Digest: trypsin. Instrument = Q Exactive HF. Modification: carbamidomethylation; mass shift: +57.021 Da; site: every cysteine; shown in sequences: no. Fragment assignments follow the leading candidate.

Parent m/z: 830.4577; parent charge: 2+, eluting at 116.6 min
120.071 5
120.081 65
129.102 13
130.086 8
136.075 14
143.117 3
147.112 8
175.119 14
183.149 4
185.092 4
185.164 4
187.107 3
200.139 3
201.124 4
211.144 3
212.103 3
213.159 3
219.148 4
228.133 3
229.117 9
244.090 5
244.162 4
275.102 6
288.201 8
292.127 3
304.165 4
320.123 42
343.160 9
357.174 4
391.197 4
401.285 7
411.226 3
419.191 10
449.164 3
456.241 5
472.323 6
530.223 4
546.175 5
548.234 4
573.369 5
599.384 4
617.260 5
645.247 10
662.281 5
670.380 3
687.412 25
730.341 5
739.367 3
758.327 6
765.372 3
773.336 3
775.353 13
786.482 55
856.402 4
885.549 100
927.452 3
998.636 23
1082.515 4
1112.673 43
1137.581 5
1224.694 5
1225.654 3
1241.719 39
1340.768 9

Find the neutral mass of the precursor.
Multiplying (m/z − 1.00728) by 2 gives a neutral mass of 1658.901 Da.

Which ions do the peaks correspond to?
mz,ion
175.119,y(1)
288.201,y(2)
401.285,y(3)
472.323,y(4)
573.369,y(5)
687.412,y(6)
786.482,y(7)
885.549,y(8)
998.636,y(9)
1112.673,y(10)
1241.719,y(11)
320.123,b(3)
419.191,b(4)
548.234,b(5)
662.281,b(6)
775.353,b(7)
670.380,y(6)-NH3
1224.694,y(11)-NH3
530.223,b(5)-H2O
645.247,b(6)-NH3
758.327,b(7)-NH3
292.127,a(3)
391.197,a(4)
185.164,internal IV-CO
200.139,internal NI-CO
201.124,internal VE-CO
213.159,internal IV
228.133,internal NI
229.117,internal VE
244.090,internal EN
304.165,internal GFV
343.160,internal VEN
357.174,internal ENI
456.241,internal VENI
120.081,F immonium

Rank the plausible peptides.
DGFVENIVVNTALIR
Estimated confidence: 0.99

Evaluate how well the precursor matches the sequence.
The error is +1.0 ppm, given a calculated m/z of 830.4569.

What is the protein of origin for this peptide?
Stage V sporulation protein AF (BATR1942_09970, A0ABM5LYJ0), residues 148 to 162.